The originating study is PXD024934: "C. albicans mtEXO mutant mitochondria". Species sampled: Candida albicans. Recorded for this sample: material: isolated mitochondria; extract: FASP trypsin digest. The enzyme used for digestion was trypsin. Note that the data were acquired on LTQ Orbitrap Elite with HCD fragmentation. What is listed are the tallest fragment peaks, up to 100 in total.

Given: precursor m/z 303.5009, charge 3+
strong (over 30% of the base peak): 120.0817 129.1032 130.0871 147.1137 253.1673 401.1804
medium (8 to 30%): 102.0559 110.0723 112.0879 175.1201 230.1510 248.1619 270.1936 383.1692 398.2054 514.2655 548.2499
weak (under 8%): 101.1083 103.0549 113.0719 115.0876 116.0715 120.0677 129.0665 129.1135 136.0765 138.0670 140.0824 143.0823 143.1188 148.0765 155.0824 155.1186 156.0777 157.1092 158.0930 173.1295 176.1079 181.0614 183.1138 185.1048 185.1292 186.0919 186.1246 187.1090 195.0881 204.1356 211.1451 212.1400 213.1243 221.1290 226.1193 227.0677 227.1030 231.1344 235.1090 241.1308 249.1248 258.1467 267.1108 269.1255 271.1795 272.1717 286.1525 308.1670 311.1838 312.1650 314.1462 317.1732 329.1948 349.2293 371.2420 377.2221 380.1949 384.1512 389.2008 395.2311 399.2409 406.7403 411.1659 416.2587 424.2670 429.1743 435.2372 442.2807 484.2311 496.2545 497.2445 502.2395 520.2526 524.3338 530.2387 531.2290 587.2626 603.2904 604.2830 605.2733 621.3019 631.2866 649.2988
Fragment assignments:
  147.11 y1 +K
  248.16 y2 +T
  395.23 y3 +F
  398.21 y6^2 +RED
  270.19 b2 +LR
  399.24 b3 +E
  514.27 b4 +D
  129.10 y1-H2O
  130.09 y1-NH3
  230.15 y2-H2O
  231.13 y2-NH3
  116.07 y2-NH3^2
  377.22 y3-H2O
  389.20 y6-H2O^2
  253.17 b2-NH3
  496.25 b4-H2O
  249.12 b4-NH3^2
  371.24 a3
  286.15 int(RE)
  383.17 int(RED-H2O)
  401.18 int(RED)
  548.25 int(REDF)
  101.11 imm(K)
  102.06 imm(E)
  112.09 imm(R-NH3)
  120.08 imm(F)
  129.11 imm(R)
Rank 1: LREDFTK (prob. 0.99)
Mods: none; Formula: C40H65N11O13; Calculated monoisotopic mass: 907.4763 Da; Cleavages seen: 6 of 6; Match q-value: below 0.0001; From protein: RRM domain-containing protein (CAALFM_C602690CA, A0A1D8PPY6); Order taken from the database: none